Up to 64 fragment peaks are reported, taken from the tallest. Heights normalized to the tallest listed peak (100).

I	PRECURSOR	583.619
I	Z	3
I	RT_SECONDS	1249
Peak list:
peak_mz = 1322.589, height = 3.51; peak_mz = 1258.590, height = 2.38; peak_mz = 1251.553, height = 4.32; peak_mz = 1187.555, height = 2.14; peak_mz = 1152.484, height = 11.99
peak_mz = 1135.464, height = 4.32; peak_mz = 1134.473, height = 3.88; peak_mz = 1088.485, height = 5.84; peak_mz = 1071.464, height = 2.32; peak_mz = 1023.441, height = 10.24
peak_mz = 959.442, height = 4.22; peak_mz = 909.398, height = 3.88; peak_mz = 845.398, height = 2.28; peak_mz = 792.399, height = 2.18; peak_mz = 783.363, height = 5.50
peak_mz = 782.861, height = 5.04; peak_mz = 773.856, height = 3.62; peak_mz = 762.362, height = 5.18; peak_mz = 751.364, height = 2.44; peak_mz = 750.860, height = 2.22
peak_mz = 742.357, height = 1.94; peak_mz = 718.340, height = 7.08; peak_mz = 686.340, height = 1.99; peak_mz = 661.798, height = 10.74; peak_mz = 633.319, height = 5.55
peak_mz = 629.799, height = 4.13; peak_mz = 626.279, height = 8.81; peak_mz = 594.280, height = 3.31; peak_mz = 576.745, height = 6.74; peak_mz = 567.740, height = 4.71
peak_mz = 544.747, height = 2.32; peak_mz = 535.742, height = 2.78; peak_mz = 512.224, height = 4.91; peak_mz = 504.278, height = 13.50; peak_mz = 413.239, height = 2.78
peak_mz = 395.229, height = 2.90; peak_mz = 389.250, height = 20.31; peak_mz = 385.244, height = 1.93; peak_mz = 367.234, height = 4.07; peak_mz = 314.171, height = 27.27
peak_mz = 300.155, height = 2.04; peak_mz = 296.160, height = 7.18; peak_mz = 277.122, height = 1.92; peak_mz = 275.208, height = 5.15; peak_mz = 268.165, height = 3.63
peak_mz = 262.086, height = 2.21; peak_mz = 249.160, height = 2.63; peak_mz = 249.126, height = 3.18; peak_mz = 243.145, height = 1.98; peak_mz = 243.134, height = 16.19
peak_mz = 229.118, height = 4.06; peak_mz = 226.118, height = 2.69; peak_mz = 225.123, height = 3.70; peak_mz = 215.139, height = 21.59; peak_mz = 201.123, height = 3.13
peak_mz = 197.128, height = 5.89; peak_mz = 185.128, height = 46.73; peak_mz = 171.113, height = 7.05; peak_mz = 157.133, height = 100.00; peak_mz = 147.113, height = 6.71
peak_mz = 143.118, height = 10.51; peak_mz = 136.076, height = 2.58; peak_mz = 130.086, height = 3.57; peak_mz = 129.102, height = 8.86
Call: AIELAVENM(ox)EEN(deam)NKK, 95%; AIELAVENM(ox)EENN(deam)KK, 5%
The doubt is over which residue is modified.
Mods: oxidation on M9 and deamidation on N12 | Formula: C72H121N19O29S | Bonds covered: 13 of 14 | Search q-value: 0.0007 | Protein match: Cysteine desulfurase IscS (iscS, A3DDC6) | Location: 252-266 | Residues whose order the peaks leave open: A1-I2
Marked peaks for the first candidate: 147.113 -> y1+; 275.208 -> y2+; 389.250 -> y3+; 504.278 -> y4+; 633.319 -> y5+; 762.362 -> y6+; 909.398 -> y7+; 1023.441 -> y8+; 512.224 -> y8++; 1152.484 -> y9+; 576.745 -> y9++; 1251.553 -> y10+; 626.279 -> y10++; 1322.589 -> y11+; 661.798 -> y11++; 718.340 -> y12++; 782.861 -> y13++; 185.128 -> b2+; 314.171 -> b3+; 129.102 -> y1-H2O+; 130.086 -> y1-NH3+; 845.398 -> y7-CH4SO+; 959.442 -> y8-CH4SO+; 1088.485 -> y9-CH4SO+; 1134.473 -> y9-H2O+; 1135.464 -> y9-NH3+; 544.747 -> y9-CH4SO++; 567.740 -> y9-H2O++; 1187.555 -> y10-CH4SO+; 594.280 -> y10-CH4SO++; 1258.590 -> y11-CH4SO+; 629.799 -> y11-CH4SO++; 686.340 -> y12-CH4SO++; 750.860 -> y13-CH4SO++; 773.856 -> y13-H2O++; 296.160 -> b3-H2O+; 157.133 -> a2+; 143.118 -> internal AV-CO; 171.113 -> internal AV; 201.123 -> internal VE-CO; 215.139 -> internal IE-CO; 225.123 -> internal IE-H2O; 229.118 -> internal VE; 243.134 -> internal IE; 243.145 -> internal NK; 262.086 -> internal NM(ox); 300.155 -> internal AVE; 413.239 -> internal ELAV; 751.364 -> y13-CH4SO++ isotope; 783.363 -> y13++ isotope

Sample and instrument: Sample details: organism: SEM1b microbial consortium (Ruminiclostridium thermocellum, Coprothermobacter proteolyticus, Methanothermobacter thermautotrophicus and others); material: cells from culture; medium: spruce cellulose medium; time: 23 h. Peptides were generated by digestion with trypsin. Mass spectrometer Q Exactive, fragmentation HCD.